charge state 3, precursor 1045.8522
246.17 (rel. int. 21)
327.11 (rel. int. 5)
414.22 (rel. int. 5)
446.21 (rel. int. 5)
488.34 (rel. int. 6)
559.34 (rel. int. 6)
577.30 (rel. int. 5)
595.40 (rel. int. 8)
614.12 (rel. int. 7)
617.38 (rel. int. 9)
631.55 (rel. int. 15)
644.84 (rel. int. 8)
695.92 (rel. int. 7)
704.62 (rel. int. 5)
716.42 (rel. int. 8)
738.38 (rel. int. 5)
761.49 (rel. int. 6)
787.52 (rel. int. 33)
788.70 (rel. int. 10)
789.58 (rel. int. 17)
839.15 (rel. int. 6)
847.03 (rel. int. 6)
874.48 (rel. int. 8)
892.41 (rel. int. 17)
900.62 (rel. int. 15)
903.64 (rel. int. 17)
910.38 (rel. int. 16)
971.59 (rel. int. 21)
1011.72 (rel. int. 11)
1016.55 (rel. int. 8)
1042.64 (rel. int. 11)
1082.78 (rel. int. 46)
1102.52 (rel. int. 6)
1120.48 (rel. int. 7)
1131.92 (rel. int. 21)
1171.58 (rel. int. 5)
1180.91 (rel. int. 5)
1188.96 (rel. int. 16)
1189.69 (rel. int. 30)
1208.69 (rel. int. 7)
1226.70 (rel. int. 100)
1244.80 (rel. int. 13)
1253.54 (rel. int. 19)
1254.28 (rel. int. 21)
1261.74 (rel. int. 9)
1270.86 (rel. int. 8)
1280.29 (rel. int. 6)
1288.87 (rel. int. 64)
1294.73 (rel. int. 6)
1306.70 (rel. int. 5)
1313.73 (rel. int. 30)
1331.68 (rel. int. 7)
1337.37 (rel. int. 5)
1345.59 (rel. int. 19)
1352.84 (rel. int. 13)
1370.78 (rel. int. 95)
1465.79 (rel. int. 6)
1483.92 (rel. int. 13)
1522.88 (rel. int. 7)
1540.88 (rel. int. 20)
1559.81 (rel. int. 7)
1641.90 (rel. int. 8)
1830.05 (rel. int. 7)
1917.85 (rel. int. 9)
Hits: {"TATGTYEDAPISVTSTGIGSPSAAIAVEELAR": "good"}
Elemental formula: C134H219N35O51
Theoretical neutral mass: 3134.5619 Da
Mass error: -8.7 ppm
Backbone bonds with an ion: 19 of 31
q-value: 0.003
Observed mass: 3134.535 Da
Residues the ladder does not order: T1-T5, E7-A9, P10-I11, S12-V13, T14-S15, P21-S22, E29-L30, A31-R32
Explained peaks: 246.17 = y2 | 414.22 = b5-H2O | 488.34 = y4 | 577.30 = b6-H2O | 595.40 = b6 | 614.12 = y12 2+ | 617.38 = y5 | 716.42 = y6 | 787.52 = y7 | 788.70 = y7 13C | 789.58 = b16-H2O 2+ | 874.48 = b18-H2O 2+ | 892.41 = b9-H2O | 900.62 = y8 | 910.38 = b9 | 971.59 = y9 | 1042.64 = y10 | 1082.78 = b23 2+ | 1102.52 = b11-H2O | 1120.48 = b11 | 1189.69 = b12-H2O | 1208.69 = y12-H2O | 1226.70 = y12 | 1306.70 = b13 | 1313.73 = y13 | 1352.84 = y27 2+ | 1370.78 = y14 | 1465.79 = y15-H2O | 1483.92 = y15 | 1522.88 = y16-H2O | 1540.88 = y16 | 1641.90 = y17 | 1830.05 = y19

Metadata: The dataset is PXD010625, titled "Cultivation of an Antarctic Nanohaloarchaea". Digestion was done with trypsin. Source instrument: Orbitrap Fusion Lumos. Expect fragment mass errors of up to 0.5 m/z.